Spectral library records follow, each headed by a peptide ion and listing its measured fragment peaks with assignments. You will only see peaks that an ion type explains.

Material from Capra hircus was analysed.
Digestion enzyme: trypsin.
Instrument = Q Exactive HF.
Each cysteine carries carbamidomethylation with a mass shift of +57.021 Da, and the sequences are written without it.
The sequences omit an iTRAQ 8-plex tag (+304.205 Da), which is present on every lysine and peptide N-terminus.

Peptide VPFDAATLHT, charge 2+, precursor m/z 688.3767
110.071 <1.000> imm H
239.114 <0.285> y2-18
245.129 <0.052> int(PF)
251.148 <0.079> int(LH)
257.125 <0.309> y2
258.109 <0.062> int(DAA)
305.209 <0.209> intact tag
352.199 <0.051> y3-18
360.155 <0.291> int(PFD)
376.284 <0.131> a1
404.277 <0.863> b1
431.192 <0.130> int(PFDA)
603.277 <0.045> int(PFDAAT)
763.422 <0.141> b4
834.457 <0.072> b5
905.499 <0.049> b6
954.470 <0.031> y9-18
972.476 <0.039> y9
988.536 <0.070> b7-18
Confidence: confident